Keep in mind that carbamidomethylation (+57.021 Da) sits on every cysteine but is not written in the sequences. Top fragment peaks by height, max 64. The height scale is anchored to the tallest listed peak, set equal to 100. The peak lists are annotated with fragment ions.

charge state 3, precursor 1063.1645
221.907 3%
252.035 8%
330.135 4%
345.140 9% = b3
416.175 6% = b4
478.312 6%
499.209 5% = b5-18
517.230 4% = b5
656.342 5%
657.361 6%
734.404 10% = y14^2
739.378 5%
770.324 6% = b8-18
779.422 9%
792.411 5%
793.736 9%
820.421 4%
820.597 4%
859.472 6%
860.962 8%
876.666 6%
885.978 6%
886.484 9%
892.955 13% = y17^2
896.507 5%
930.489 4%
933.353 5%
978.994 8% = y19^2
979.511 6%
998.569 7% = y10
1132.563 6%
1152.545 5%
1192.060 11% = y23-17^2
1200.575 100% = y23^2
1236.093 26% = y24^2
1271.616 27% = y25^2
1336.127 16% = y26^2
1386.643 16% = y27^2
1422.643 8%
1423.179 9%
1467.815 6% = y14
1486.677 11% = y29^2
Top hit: SQEATEAAPSCVGDMADTPRDAGLKQAPASR
Certainty: 90%
Alternatives: none
Mods: only the fixed ones; Calculated monoisotopic mass: 3186.4670 Da; Mass error: +1.5 ppm; Bond coverage: 11 of 30; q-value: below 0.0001; Protein's organism: Homo sapiens; Measured neutral mass: 3186.472 Da

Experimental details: Organisms in this study: Homo sapiens and Mus musculus. The proteins underwent trypsin digestion. The peptides were measured on Q Exactive.